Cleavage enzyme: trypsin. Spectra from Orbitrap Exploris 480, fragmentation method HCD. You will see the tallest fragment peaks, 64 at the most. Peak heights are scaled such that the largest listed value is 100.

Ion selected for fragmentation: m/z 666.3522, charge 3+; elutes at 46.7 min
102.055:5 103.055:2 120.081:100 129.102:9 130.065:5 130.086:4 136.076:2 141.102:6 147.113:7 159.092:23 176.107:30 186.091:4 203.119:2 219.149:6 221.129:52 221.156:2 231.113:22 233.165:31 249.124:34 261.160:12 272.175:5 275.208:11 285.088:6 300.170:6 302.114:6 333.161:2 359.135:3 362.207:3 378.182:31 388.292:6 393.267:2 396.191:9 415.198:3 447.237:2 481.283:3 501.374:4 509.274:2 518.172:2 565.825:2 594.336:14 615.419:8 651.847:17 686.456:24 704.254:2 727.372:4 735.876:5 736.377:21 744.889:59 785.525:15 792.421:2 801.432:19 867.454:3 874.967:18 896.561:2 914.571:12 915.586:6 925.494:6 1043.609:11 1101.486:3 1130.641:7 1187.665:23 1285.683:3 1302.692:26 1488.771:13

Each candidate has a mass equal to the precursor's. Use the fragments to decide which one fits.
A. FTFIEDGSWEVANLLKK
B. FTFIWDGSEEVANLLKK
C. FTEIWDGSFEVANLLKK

(B)

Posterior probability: 99%
What each peak is: 147.113 [y1], 275.208 [y2], 388.292 [y3], 501.374 [y4], 615.419 [y5], 686.456 [y6], 785.525 [y7], 393.267 [y7^2], 914.571 [y8], 1043.609 [y9], 1130.641 [y10], 565.825 [y10^2], 1187.665 [y11], 594.336 [y11^2], 1302.692 [y12], 651.847 [y12^2], 1488.771 [y13], 744.889 [y13^2], 801.432 [y14^2], 874.967 [y15^2], 925.494 [y16^2], 249.124 [b2], 396.191 [b3], 509.274 [b4], 129.102 [y1-H2O], 130.086 [y1-NH3], 896.561 [y8-H2O], 735.876 [y13-H2O^2], 736.377 [y13-NH3^2], 792.421 [y14-H2O^2], 231.113 [b2-H2O], 378.182 [b3-H2O], 221.129 [a2], 481.283 [a4], 233.165 [internal-FI-CO], 261.160 [internal-FI], 272.175 [internal-IW-CO], 300.170 [internal-IW], 302.114 [internal-WD], 359.135 [internal-WDG], 362.207 [internal-TFI], 415.198 [internal-IWD], 447.237 [internal-FIW], 102.055 [imm. E], 120.081 [imm. F], 159.092 [imm. W]